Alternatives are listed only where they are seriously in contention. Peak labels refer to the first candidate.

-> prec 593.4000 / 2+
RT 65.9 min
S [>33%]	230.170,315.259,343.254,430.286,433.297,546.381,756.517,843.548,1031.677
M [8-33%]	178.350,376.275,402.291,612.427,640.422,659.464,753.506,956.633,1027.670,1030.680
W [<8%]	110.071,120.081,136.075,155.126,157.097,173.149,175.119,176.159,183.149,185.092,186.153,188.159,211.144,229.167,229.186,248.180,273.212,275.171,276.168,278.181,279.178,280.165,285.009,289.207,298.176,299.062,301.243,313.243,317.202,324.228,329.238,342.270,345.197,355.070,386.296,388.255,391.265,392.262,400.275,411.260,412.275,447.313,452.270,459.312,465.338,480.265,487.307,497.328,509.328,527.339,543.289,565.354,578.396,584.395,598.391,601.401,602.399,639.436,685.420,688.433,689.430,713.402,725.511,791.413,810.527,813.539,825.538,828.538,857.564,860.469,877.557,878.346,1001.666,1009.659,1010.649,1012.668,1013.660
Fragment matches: {"376.275": "y1", "433.297": "y2", "546.381": "y3", "659.464": "y4", "756.517": "y5", "843.548": "y6", "343.254": "b1", "430.286": "b2", "527.339": "b3", "640.422": "b4", "753.506": "b5", "810.527": "b6", "825.538": "y6-H2O", "412.275": "b2-H2O", "509.328": "b3-H2O", "315.259": "a1", "402.291": "a2", "612.427": "a4", "725.511": "a5", "584.395": "precursor-H2O(2+)", "157.097": "internal SP-CO", "183.149": "internal PI-CO", "185.092": "internal SP", "211.144": "internal PI", "280.165": "internal SPI-H2O", "298.176": "internal SPI", "324.228": "internal PIL", "411.260": "internal SPIL", "230.170": "intact tag"}
What it could be:
1) (+229.16)-LSPILGK(+229.16) (0.50)
2) (+229.16)-LSPIIGK(+229.16) (0.30)
3) (+229.16)-LSPLLGK(+229.16) (0.15)
Observed mass: 1184.785 Da

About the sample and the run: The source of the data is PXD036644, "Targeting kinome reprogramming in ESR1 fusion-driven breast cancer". Species listed for the study: Homo sapiens and Mus musculus. Experimental condition: material: patient-derived xenograft tumor; clinical group: ER-positive breast cancer; fraction: 05. The proteins had been digested by trypsin. Data were collected with HCD fragmentation on LTQ Orbitrap.